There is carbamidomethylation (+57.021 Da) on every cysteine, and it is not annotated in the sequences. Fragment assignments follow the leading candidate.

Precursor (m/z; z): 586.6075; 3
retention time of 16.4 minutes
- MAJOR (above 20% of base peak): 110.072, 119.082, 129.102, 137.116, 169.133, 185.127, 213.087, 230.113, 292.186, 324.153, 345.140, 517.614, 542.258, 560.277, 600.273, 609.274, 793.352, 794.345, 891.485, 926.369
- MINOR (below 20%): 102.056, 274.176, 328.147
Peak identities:
y2	292.186
y5	609.274
y7	793.352
b2	230.113
b3	345.140
y1-H2O	137.116
y2-H2O	274.176
y11-H2O++	600.273
b2-NH3	213.087
PPE internal	324.153
imm. E	102.056
imm. H	110.072
First choice: TQDPVPPETPSDSDHK(+8.01) (probable, 90%)
Molecular formula: C67[13C]6H112N18[15N]2O30; Theoretical neutral mass: 1756.7995 Da; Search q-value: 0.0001; From protein: Mediator of RNA polymerase II transcription subunit 19 (MED19, A0JLT2); Protein's organism: Homo sapiens; Neutral mass: 1756.801 Da; Order not fixed by the main ion series: T1-Q2, P4-T9, P10-S11, D12-D14, H15-K16

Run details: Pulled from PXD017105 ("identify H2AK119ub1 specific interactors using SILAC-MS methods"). The specimen is from Homo sapiens. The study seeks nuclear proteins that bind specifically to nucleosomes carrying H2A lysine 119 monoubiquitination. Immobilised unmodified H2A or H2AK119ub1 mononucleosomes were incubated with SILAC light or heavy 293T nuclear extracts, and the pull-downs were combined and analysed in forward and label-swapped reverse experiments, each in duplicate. Sample details: strain: HEK293T; material: nuclear extract pull-down; extract: mononucleosome pull-down, in-gel digest; bait: H2AK119ub1 mononucleosome and unmodified H2A mononucleosome mixed. Enzyme used for proteolysis: trypsin. Mass spectrometer Q Exactive, fragmentation HCD.